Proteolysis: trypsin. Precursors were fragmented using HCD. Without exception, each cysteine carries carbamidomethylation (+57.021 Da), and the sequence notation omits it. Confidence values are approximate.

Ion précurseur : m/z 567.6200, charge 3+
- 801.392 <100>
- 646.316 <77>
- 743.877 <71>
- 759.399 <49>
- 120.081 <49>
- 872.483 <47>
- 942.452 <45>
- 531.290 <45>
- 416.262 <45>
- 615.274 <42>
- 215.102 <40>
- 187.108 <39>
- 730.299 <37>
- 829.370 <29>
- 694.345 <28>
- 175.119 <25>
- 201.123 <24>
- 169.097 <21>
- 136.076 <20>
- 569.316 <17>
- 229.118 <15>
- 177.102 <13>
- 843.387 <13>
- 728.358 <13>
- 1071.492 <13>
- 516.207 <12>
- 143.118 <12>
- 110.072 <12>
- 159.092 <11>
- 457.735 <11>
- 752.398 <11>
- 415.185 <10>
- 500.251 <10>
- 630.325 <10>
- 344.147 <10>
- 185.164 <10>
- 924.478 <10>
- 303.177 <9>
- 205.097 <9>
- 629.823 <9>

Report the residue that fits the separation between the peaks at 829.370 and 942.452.
gap=113.082; residue=leucine or isoleucine (L/I); residue mass=113.084

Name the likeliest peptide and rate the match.
VDVERDN(+0.98)LLDDLQR [0.99]

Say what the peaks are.
y1 175.119 | a2 187.108 | internal VE-CO 201.123 | b2 215.102 | internal VE 229.118 | y2 303.177 | internal DVE 344.147 | b7²⁺ 415.185 | y3 416.262 | internal ERDN(+0.98) 516.207 | y4 531.290 | y10²⁺ 629.823 | y10²⁺ 13C 630.325 | y5 646.316 | y11²⁺ 694.345 | y12²⁺ 743.877 | y6 759.399 | y13²⁺ 801.392 | b7 829.370 | y7 872.483 | b8 942.452

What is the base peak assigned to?
The signal at m/z 801.392 is annotated y13²⁺: the last 13 residues (DVERDNLLDDLQR), charge 2+.

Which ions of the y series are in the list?
y1, y2, y3, y4, y5, y6, y7, y10, y11, y12 and y13.

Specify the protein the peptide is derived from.
Desmin (DES, P17661), residues 176 to 189.